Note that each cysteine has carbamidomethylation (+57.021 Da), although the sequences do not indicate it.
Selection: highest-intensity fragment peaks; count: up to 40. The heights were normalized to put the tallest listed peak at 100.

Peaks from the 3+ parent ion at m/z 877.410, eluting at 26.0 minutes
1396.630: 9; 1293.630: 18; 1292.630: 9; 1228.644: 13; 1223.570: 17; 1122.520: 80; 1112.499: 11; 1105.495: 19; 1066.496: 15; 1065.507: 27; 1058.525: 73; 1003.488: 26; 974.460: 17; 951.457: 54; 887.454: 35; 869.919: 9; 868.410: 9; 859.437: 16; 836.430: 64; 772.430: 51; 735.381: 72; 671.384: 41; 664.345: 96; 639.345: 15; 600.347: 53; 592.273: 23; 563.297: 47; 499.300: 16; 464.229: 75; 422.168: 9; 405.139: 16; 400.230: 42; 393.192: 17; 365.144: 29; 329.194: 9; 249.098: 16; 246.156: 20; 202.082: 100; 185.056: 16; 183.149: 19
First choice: SNYGPIKNEGYN[+0.9840]GLGNDTATVAM[+15.9949]AR
Estimated confidence: 95%
PTMs: deamidation on N12 and oxidation on M23
Formula: C110H172N32O41S
Theoretical neutral mass: 2629.2078 Da
Share of listed intensity explained: 87%
Cleavages seen: 16 of 24
Order not fixed by the main ion series: S1-N2, P5-E9, G10-Y11, G13-L14, A24-R25
Ions assigned: 185.06 [b2-NH3]; 202.08 [b2]; 246.16 [y2]; 329.19 [y3-CH4SO]; 365.14 [b3]; 393.19 [y3]; 400.23 [y4-CH4SO]; 405.14 [b4-NH3]; 422.17 [b4]; 464.23 [y4]; 499.30 [y5-CH4SO]; 563.30 [y5]; 600.35 [y6-CH4SO]; 639.35 [internal-PIKNEG]; 664.35 [y6]; 671.38 [y7-CH4SO]; 735.38 [y7]; 772.43 [y8-CH4SO]; 836.43 [y8]; 887.45 [y9-CH4SO]; 951.46 [y9]; 1003.49 [b9]; 1058.53 [y11-CH4SO]; 1065.51 [y10]; 1105.50 [y11-NH3]; 1122.52 [y11]; 1223.57 [b11]; 1292.63 [y13]

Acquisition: The sample material stems from Aliivibrio salmonicida LFI1238. The sample: strain: LFI1238; medium: minimal medium with 1% beta-chitin as sole carbon source; time: mid-exponential phase. The proteins were cleaved with trypsin. Acquisition: HCD on Q Exactive.